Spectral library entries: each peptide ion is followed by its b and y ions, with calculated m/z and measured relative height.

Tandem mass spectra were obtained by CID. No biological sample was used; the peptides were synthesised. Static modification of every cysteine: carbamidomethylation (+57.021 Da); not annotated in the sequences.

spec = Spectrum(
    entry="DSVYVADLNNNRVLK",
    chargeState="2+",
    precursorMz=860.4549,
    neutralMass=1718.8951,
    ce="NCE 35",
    peaks={260.197: (3, "y2"), 302.135: (10, "b3"), 359.265: (3, "y3"), 465.198: (19, "b4"), 485.793: (6, "y8++"), 515.366: (5, "y4"), 543.307: (2, "y9++"), 564.266: (14, "b5"), 578.825: (13, "y10++"), 628.359: (18, "y11++"), 629.409: (11, "y5"), 635.304: (8, "b6"), 681.326: (12, "b12++"), 709.891: (48, "y12++"), 730.860: (8, "b13++"), 743.452: (16, "y6"), 750.330: (14, "b7"), 759.425: (16, "y13++"), 787.402: (2, "b14++"), 802.941: (89, "y14++"), 863.415: (1, "b8"), 970.579: (100, "y8"), 977.457: (2, "b9"), 1085.606: (48, "y9"), 1091.500: (2, "b10"), 1156.643: (83, "y10"), 1255.712: (30, "y11"), 1361.644: (8, "b12"), 1418.775: (11, "y12"), 1460.713: (14, "b13"), 1573.797: (17, "b14")}
)

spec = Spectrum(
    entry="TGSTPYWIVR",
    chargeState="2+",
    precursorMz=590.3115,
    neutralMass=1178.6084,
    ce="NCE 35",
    peaks={175.119: (2, "y1"), 246.108: (2, "b3"), 274.187: (5, "y2"), 347.156: (9, "b4"), 387.271: (8, "y3"), 417.237: (15, "y6++"), 467.761: (10, "y7++"), 511.277: (4, "y8++"), 573.351: (40, "y4"), 736.414: (5, "y5"), 793.352: (2, "b7"), 833.467: (100, "y6"), 906.436: (2, "b8"), 934.515: (10, "y7"), 1005.504: (3, "b9"), 1021.547: (7, "y8")}
)

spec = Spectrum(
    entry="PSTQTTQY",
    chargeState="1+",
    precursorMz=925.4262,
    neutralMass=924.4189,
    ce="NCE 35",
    peaks={286.140: (2, "b3"), 310.140: (3, "y2"), 411.187: (4, "y3"), 414.198: (50, "b4"), 512.235: (5, "y4"), 515.246: (31, "b5"), 616.294: (24, "b6"), 640.294: (8, "y5"), 741.341: (15, "y6"), 744.352: (100, "b7"), 828.373: (4, "y7")}
)